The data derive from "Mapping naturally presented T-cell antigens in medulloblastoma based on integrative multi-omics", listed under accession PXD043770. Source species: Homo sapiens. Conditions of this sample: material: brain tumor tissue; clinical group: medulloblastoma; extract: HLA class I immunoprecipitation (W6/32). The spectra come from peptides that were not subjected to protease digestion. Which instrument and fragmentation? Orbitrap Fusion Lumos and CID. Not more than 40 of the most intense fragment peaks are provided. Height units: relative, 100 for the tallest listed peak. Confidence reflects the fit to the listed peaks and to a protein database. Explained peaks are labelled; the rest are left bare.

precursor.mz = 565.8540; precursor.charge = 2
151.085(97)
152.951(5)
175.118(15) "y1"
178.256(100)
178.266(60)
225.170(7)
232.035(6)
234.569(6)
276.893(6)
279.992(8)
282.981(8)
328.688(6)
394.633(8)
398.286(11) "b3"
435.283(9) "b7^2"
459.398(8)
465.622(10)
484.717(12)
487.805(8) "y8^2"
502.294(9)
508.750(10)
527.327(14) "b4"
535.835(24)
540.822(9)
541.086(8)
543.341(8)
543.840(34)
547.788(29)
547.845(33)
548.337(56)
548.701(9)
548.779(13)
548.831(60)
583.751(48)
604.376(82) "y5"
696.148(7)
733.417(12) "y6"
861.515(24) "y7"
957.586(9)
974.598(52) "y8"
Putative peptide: RLKEKLTSR - 0.99
Modifications: none
Chemical formula: C48H91N17O14
Calculated mass: 1129.6931 Da
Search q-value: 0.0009
Protein match: Unconventional myosin-Ie (MYO1E, Q12965)
Protein positions: 318-326
Precursor neutral mass: 1129.693 Da